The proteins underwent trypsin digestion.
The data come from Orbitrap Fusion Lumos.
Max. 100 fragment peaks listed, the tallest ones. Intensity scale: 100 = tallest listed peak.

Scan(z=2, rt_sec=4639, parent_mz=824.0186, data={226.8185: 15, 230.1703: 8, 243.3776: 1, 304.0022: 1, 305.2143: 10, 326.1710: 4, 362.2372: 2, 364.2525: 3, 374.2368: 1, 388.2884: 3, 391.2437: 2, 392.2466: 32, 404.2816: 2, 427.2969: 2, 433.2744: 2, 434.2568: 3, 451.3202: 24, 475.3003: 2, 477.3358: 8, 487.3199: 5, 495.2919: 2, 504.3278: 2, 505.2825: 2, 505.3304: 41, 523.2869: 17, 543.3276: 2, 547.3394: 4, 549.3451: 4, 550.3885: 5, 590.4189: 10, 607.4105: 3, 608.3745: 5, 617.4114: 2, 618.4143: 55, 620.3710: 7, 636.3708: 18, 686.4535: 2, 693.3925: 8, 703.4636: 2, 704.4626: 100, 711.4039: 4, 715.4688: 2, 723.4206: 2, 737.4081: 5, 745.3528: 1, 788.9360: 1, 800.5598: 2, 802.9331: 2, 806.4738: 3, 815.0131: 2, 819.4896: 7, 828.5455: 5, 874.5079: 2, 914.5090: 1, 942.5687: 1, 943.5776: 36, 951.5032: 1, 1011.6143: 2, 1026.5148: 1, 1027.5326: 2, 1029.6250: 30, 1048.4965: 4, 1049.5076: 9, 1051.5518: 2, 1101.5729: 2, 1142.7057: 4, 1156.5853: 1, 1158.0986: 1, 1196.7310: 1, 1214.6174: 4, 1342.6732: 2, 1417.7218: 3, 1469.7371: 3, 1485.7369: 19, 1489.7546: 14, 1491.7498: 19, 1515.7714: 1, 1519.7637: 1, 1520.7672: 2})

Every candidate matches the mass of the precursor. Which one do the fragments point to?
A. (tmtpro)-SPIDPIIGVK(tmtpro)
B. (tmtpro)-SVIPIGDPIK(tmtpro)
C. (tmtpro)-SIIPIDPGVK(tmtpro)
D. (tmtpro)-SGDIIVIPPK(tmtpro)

C fits best. Compare the matched b and y ions: 5 for A, 3 for B, 14 for C and 3 for D.

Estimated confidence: high
Peak assignments:
  305.2143 tag ion
  326.1710 internal-PID
  364.2525 a(1)
  392.2466 b(1)
  451.3202 y(1)
  477.3358 a(2)
  487.3199 b(2)-H2O
  505.3304 b(2)
  550.3885 y(2)
  590.4189 a(3)
  607.4105 y(3)
  618.4143 b(3)
  686.4535 y(4)-H2O
  704.4626 y(4)
  715.4688 b(4)
  800.5598 a(5)
  815.0131 p-H2O++
  819.4896 y(5)
  828.5455 b(5)
  943.5776 b(6)
  1011.6143 y(7)-H2O
  1029.6250 y(7)
  1142.7057 y(8)
  1196.7310 b(9)